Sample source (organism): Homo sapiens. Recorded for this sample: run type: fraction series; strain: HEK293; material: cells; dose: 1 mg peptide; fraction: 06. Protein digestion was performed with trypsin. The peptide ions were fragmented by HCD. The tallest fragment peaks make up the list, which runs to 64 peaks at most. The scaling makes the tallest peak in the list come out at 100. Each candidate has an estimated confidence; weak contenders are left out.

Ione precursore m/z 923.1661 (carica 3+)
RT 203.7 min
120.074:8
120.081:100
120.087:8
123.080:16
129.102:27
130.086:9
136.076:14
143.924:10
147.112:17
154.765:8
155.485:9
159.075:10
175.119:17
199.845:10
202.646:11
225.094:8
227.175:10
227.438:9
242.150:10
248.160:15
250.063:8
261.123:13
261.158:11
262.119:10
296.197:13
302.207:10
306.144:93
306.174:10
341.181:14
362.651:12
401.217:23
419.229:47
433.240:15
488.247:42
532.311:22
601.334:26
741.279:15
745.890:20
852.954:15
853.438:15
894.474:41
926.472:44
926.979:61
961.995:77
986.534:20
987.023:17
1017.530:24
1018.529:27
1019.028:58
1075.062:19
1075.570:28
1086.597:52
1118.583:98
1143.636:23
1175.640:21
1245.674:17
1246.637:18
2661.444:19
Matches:
  SAFLLSILAFVDM[Oxidation]VARPSMGLVANTK (fairly high)
  SAFLLSILAFVDMVARPSM[Oxidation]GLVANTK (very low)
Modified residues: oxidation on M13
Chemical formula: C125H207N31O35S2
Error: -1.7 ppm
Intensity explained: 67%
Bonds covered: 15 of 25
Precursor neutral mass: 2766.476 Da
Peak labels under the best match: imm(F) (120.081) | y1-H2O (129.102) | y1-NH3 (130.086) | y1 (147.112) | b2 (159.075) | int. LL (227.175) | y2 (248.160) | int. FL (261.158) | b3 (306.144) | b4-H2O (401.217) | b4 (419.229) | y4 (433.240) | b5 (532.311) | b6-H2O (601.334) | y14^2 (745.890) | y16^2 (852.954) | y17-CH4SO^2 (894.474) | y17^2 (926.472) | y17^2 13C (926.979) | y18^2 (961.995) | y19-CH4SO^2 (986.534) | y10 (1017.530) | y19^2 (1018.529) | y19^2 13C (1019.028) | y20^2 (1075.062) | y20^2 13C (1075.570) | b21^2 (1118.583)